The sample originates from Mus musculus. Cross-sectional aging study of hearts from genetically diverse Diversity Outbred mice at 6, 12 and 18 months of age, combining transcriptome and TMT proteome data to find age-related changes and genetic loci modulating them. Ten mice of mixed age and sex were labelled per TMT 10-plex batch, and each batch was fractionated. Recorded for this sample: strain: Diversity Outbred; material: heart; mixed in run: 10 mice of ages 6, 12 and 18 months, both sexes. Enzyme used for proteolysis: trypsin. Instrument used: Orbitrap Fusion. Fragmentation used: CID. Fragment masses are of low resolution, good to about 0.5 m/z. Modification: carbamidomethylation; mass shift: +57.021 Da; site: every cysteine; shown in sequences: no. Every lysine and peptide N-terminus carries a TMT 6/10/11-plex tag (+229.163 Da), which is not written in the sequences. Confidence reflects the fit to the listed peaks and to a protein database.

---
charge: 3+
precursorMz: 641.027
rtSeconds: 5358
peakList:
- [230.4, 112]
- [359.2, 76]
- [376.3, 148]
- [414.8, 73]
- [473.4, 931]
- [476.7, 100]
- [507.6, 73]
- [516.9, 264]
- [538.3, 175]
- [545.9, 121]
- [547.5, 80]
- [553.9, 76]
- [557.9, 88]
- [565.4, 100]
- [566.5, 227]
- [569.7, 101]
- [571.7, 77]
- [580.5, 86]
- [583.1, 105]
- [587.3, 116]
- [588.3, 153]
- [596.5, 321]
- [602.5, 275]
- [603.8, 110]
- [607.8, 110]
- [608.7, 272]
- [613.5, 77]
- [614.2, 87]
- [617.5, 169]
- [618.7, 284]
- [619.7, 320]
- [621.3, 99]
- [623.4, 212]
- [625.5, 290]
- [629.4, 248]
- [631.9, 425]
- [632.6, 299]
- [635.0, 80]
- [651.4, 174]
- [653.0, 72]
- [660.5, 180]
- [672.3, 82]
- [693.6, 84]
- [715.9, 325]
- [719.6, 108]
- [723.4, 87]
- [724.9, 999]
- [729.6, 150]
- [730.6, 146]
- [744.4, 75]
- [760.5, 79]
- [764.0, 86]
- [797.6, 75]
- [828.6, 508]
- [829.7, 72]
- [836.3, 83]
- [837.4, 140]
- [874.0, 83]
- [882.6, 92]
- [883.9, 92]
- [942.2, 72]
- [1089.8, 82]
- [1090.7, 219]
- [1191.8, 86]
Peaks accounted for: 376.3 is y(1), 473.4 is y(2), 602.5 is y(3), 730.6 is y(4), 547.5 is y(7)++, 632.6 is y(9)++, 729.6 is b(5), 828.6 is b(6), 414.8 is b(6)++, 1090.7 is b(8), 545.9 is b(8)++, 1191.8 is b(9), 596.5 is b(9)++, 660.5 is b(10)++, 724.9 is b(11)++, 715.9 is b(11)-H2O++, 829.7 is b(6) M+1
Proposed peptide: VEVTAVN[Deamidated]FTQEPK
Confidence in the match: 0.90
Modified residues: deamidation on N7
Formula: C81[13C]8H143N17[15N]2O27
Calculated monoisotopic mass: 1920.0610 Da
Intensity explained: 44%
Bonds covered: 8 of 12
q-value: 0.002
Protein's organism: Mus musculus
Observed mass: 1920.059 Da
Stretches of unproven order: V1-T4, N7-F8